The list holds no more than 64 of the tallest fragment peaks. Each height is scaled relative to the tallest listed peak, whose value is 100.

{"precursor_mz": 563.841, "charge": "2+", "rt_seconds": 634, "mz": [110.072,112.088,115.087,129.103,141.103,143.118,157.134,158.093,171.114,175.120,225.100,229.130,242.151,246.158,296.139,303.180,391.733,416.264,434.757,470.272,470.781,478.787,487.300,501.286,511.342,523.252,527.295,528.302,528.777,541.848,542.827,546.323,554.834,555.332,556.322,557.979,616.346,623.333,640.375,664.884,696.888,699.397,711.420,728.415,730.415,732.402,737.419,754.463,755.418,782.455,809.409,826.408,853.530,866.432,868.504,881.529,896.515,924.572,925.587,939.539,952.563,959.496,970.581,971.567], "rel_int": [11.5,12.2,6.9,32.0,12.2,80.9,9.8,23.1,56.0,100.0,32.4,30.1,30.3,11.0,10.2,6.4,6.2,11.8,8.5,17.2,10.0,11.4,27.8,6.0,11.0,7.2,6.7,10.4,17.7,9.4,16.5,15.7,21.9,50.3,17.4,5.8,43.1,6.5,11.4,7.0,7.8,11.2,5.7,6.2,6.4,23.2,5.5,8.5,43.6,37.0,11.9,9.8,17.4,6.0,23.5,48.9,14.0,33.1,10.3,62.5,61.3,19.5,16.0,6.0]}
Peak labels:
| m/z | ion |
|---|---|
| 112.088 | imm R-NH3 |
| 143.118 | a2 |
| 158.093 | y1-NH3 |
| 171.114 | b2 |
| 175.120 | y1 |
| 229.130 | y2-NH3 |
| 242.151 | b3 |
| 246.158 | y2 |
| 391.733 | b8²⁺ |
| 416.264 | y4 |
| 434.757 | y8-NH3²⁺ |
| 470.272 | y5-NH3 |
| 478.787 | y9²⁺ |
| 487.300 | y5 |
| 511.342 | b5 |
| 554.834 | prec-H2O²⁺ |
| 555.332 | prec-NH3²⁺ |
| 616.346 | y6 |
| 640.375 | b6 |
| 711.420 | b7 |
| 754.463 | a8 |
| 755.418 | y7-NH3 |
| 782.455 | b8 |
| 853.530 | a9 |
| 868.504 | y8-NH3 |
| 881.529 | b9 |
| 924.572 | a10 |
| 939.539 | y9-NH3 |
| 952.563 | b10 |
Proposed sequence: AVALREAAVAR
Estimated confidence: very strong, 99%
Modifications: none | Calculated mass: 1125.6618 Da | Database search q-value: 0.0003 | Protein: Flotillin, C-terminal domain protein (DEACI_0823, A0A8S0WWC2) | Location: 216-226 | Measured neutral mass: 1125.667 Da

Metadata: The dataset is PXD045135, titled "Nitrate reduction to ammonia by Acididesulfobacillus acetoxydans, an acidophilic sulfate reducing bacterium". The biological source of the sample is Acididesulfobacillus acetoxydans. Experimental condition: strain: DSM 29876; material: cells; medium: anoxic basal medium with glycerol and yeast extract; time: mid-exponential phase; treatment: sulfate as electron acceptor (20 mM sulfate). The peptides come from proteins digested with trypsin. These are HCD spectra acquired on Orbitrap Exploris 480.